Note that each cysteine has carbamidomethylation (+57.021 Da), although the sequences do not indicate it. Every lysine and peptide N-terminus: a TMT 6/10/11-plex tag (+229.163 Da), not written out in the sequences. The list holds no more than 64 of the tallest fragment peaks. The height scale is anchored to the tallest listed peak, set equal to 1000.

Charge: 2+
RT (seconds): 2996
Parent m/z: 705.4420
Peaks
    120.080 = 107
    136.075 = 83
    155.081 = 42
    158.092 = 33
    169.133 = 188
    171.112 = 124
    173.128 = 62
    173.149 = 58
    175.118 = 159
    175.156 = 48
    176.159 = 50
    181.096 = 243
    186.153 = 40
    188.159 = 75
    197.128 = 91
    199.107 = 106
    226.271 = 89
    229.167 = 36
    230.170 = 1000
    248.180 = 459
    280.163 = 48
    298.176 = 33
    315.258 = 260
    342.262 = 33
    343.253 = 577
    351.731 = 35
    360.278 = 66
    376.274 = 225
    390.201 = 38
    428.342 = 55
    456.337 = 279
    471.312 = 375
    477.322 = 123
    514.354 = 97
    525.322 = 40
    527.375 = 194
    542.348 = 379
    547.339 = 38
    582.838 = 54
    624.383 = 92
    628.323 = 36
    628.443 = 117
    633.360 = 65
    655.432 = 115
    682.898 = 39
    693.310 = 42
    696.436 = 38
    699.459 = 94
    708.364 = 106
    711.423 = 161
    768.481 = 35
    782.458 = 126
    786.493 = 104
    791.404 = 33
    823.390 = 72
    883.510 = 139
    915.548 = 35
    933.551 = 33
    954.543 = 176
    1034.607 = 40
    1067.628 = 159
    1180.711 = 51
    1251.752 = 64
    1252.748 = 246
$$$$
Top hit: LLATASFTK (99%)
Modified residues: only the fixed ones
Calculated monoisotopic mass: 1408.8695 Da
Intensity explained: 48%
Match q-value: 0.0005
From protein: Protein ELYS (AHCTF1, Q8WYP5)
Taxon: Homo sapiens
Identified fragments:
- y1, 376.274
- y2, 477.322
- y4, 711.423
- y5, 782.458
- y6, 883.510
- y7, 954.543
- y8, 1067.628
- b1, 343.253
- b2, 456.337
- b3, 527.375
- b5, 699.459
- b6, 786.493
- b7, 933.551
- b8, 1034.607
- b6-18, 768.481
- b7-18, 915.548
- a1, 315.258
- a2, 428.342
- prec-18^2, 696.436
- Imm-F, 120.080
- cleaved tag, 230.170

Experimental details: The biological source of the sample is Homo sapiens. Proteolytic enzyme: trypsin. Recorded with HCD fragmentation (instrument: Orbitrap Fusion).